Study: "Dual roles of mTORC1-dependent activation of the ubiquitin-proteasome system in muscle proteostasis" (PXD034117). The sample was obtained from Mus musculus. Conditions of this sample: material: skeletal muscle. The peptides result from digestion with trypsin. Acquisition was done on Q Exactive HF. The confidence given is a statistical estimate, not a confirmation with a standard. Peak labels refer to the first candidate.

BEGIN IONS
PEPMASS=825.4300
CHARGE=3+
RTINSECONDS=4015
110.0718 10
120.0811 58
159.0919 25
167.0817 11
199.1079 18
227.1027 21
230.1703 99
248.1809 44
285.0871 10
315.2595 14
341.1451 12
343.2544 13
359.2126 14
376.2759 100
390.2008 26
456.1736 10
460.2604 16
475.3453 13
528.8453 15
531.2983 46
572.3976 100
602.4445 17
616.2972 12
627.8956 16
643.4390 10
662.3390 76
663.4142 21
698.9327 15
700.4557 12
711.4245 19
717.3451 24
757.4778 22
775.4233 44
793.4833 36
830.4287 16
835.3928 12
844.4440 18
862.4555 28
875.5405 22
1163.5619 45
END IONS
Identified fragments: y1+ +K[TMT6plex] (376.2759); y2+ +V (475.3453); y3+ +P (572.3976); y4+ +A (643.4390); y5+ +G (700.4557); y6+ +G (757.4778); b1+ +[TMT6plex]-E (359.2126); b2+ +T (460.2604); b3+ +A (531.2983); b4+ +M (662.3390); b5+ +L (775.4233); b6+ +S (862.4555); b8+ +WD (1163.5619); b6-H2O+ (844.4440); internal-PE-CO (199.1079); internal-PE (227.1027); internal-PEN (341.1451); internal-PEND (456.1736); Imm-W (159.0919); tag ion (230.1703)
What it could be:
1) [TMT6plex]-ETAMLSWDVPENDGGAPVK[TMT6plex]: high, 99%
Chemical formula: C103[13C]8H174N24[15N]2O35S | Monoisotopic mass: 2473.2565 Da | Bonds covered: 13 of 18 | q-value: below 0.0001 | Protein's organism: Mus musculus | Precursor neutral mass: 2473.268 Da | Residues the ladder does not order: W7-D8, V9-D13